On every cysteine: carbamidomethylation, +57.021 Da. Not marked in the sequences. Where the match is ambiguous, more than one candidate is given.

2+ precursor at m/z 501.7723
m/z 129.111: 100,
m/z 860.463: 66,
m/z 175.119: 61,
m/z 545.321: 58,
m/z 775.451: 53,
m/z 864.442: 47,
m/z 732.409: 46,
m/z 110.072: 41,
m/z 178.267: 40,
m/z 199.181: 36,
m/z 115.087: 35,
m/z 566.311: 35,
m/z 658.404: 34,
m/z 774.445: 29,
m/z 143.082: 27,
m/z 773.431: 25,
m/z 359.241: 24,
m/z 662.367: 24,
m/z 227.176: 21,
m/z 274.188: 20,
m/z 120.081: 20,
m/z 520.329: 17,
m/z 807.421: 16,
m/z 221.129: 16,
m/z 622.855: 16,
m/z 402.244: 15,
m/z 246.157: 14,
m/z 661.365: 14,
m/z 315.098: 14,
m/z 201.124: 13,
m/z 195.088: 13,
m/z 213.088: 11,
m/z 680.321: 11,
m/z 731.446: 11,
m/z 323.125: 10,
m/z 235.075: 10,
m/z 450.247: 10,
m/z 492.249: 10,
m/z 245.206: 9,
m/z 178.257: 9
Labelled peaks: 175.119 = y(1), 246.157 = y(2), 359.241 = y(3), 545.321 = y(4), 658.404 = y(5), 773.431 = y(6), 860.463 = y(7), 143.082 = b(2), 115.087 = a(2)
Proposed peptide: AASDLWLAR
Assignment confidence: 99%
PTMs: none
Backbone bonds with an ion: 7 of 8
Protein match: UPF0102 protein RHE_CH00320 (RHE_CH00320, Q2KDE4)
Location: 85-93
Measured neutral mass: 1001.530 Da

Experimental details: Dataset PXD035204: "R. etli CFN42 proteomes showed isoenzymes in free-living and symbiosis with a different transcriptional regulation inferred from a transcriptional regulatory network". Sample from Rhizobium etli CFN 42. The sample: strain: CFN42; material: free-living cells; setting: free-living culture; time: 6 h growth; medium: minimal medium with ammonium chloride and succinate. Cleavage enzyme: trypsin. Instrument = LTQ; fragmentation = HCD.